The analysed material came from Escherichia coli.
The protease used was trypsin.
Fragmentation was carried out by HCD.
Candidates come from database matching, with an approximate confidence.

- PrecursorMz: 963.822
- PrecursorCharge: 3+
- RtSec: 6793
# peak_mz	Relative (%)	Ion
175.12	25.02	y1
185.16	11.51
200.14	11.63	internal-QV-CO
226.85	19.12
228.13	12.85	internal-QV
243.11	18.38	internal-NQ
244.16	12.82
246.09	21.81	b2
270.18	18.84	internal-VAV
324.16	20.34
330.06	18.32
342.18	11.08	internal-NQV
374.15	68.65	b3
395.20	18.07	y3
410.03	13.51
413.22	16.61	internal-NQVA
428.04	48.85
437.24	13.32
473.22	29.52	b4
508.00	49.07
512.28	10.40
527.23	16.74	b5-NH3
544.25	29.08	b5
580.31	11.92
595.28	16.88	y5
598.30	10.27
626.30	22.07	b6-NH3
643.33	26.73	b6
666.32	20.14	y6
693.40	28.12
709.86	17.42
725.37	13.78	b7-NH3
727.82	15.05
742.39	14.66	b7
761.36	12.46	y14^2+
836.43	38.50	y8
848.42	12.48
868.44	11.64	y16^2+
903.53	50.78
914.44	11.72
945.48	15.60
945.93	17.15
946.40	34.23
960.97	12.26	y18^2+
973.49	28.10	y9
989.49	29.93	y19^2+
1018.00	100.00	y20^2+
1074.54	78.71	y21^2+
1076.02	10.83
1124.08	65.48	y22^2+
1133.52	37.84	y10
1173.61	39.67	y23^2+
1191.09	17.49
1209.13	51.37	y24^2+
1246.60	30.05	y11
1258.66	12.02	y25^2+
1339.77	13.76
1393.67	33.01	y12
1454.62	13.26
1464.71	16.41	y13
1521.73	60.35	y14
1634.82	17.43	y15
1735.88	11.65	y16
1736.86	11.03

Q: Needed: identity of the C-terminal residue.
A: Arginine (R)

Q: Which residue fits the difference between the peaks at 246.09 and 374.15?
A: The spacing of 128.06 matches glutamine (Q), whose residue mass is 128.06.

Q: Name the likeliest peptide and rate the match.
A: MNQVAVVIGGGQTLGAFLC[+57.0215]HGLAAEGYR
Assignment confidence: 99%
Alternative assignments: none found

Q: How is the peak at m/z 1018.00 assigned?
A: mz=1018.00; ion=y20^2+; description=the last 20 residues (GGGQTLGAFLCHGLAAEGYR), charge 2+

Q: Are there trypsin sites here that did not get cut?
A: Count: 0.

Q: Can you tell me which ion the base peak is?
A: The ion y20^2+ accounts for m/z 1018.00: the last 20 residues (GGGQTLGAFLCHGLAAEGYR), charge 2+.